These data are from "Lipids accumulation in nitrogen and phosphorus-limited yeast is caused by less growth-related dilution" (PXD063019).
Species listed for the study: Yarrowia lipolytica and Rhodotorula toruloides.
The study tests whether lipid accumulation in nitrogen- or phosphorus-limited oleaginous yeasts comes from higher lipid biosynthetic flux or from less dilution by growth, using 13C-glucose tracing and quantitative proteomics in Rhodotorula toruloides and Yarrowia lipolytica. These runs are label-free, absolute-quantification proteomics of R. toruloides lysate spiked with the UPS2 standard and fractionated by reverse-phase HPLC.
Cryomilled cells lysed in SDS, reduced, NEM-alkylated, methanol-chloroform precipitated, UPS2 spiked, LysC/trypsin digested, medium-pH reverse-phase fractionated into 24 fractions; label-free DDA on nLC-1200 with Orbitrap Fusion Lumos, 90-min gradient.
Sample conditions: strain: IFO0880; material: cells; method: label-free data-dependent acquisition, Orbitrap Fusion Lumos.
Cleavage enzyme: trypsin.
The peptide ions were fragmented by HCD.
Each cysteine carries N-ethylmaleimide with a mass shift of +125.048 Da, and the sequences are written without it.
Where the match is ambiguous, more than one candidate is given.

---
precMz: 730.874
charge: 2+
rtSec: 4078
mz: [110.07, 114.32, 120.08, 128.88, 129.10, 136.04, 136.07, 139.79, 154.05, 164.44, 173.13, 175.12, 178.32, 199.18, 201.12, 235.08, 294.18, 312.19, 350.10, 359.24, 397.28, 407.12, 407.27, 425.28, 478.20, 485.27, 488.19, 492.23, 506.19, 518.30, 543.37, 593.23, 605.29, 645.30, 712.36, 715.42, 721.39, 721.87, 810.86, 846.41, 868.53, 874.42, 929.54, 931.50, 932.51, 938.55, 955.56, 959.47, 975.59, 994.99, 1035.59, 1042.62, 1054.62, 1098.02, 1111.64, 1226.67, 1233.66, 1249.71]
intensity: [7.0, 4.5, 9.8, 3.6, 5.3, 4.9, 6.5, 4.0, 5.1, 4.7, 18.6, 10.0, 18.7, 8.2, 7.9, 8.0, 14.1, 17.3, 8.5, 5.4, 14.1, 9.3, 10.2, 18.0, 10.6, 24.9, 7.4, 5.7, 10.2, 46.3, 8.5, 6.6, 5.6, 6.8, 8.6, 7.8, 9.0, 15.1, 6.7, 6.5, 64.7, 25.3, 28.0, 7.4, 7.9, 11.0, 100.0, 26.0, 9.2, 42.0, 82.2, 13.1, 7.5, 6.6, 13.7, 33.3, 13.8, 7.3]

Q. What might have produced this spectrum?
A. SM(+15.99)DGVSPEVLAALR
Reliability: very strong

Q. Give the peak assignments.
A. 175.12 [y1]; 235.08 [b2]; 350.10 [b3]; 359.24 [y3]; 407.12 [b4]; 478.20 [a5]; 488.19 [b5-H2O]; 506.19 [b5]; 543.37 [y5]; 593.23 [b6]; 721.87 [parent-H2O^2]; 868.53 [y8]; 938.55 [y9-NH3]; 955.56 [y9]; 1054.62 [y10]; 1111.64 [y11]; 1226.67 [y12]

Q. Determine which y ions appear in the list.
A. y1, y3, y5, y8, y9, y10, y11 and y12.

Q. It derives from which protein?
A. BY PROTMAP: gi|342321297|gb|EGU13231.1| putative Transporter [Rhodotorula glutinis ATCC 204091] (FGENESH: predicted gene_9.355, A0A0K3CJN8, Rhodotorula toruloides), residues 748 to 761 (other genes whose proteins hold it: 3).